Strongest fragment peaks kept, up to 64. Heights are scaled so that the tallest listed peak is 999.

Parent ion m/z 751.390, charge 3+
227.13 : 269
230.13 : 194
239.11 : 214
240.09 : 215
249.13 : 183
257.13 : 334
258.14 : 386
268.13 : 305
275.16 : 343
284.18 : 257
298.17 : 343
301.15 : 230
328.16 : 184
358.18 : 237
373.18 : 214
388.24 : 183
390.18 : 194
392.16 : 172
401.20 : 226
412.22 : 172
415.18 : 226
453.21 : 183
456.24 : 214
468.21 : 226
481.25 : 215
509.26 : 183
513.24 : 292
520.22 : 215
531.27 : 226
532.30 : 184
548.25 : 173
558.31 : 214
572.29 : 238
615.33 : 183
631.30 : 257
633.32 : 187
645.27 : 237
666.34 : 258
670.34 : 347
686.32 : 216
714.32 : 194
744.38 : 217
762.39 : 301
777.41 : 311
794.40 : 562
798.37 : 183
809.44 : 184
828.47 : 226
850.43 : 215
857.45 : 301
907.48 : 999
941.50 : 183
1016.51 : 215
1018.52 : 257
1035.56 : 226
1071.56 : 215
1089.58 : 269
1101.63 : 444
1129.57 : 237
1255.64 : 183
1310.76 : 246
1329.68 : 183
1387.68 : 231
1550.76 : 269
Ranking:
- LGLFTTEAQQQQLQDYLQK, probability 0.90
Modified residues: none | Calculated mass: 2251.1485 Da | Bond coverage: 6 of 18 | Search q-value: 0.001 | Neutral mass: 2251.148 Da | Stretches of unproven order: L1-E7, A8-Q10, D15-K19
Peak identities: 509.26 is y8-H2O++, 666.34 is y5, 744.38 is b7-H2O, 762.39 is b7, 794.40 is y6, 907.48 is y7, 1018.52 is y8-NH3, 1035.56 is y8, 1071.56 is b10-H2O, 1089.58 is b10

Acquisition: The enzyme used for digestion was trypsin. Analysis was carried out on TripleTOF 5600.